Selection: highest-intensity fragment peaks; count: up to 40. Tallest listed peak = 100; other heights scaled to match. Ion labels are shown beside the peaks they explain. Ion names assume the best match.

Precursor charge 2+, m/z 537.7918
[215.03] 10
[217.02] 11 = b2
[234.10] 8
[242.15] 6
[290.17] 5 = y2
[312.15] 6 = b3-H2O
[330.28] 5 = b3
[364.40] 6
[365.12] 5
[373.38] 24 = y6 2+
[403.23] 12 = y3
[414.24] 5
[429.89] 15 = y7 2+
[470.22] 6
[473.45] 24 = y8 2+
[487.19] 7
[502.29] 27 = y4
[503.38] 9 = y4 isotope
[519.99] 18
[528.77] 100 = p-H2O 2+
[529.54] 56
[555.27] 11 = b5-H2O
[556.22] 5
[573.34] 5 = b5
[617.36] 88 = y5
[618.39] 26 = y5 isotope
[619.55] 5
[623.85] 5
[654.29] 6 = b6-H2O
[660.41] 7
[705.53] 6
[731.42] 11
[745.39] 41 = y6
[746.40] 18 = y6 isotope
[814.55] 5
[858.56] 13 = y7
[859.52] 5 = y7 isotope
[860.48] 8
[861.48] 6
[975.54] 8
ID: ESLKDVIDR
Posterior probability: 0.99
Other candidates: none in contention
PTMs: none | Error: -2.5 ppm | Explained intensity: 70% | Order taken from the database: D8-R9

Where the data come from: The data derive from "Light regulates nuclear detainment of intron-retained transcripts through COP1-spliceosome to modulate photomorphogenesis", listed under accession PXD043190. The sample was sourced from Arabidopsis thaliana. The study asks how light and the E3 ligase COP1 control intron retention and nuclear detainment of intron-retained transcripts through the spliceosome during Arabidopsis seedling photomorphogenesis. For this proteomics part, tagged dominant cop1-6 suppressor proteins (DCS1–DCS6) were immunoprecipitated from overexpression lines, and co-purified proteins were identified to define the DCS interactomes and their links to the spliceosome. The sample: genotype: DCS5 overexpression (YFP tag); treatment: immunoprecipitation bait DCS5 (YFP tag). Proteolysis: trypsin. For these measurements the instrument was Orbitrap Fusion and fragmentation was done by HCD. Low-resolution MS/MS; allow 0.5 m/z on fragment masses.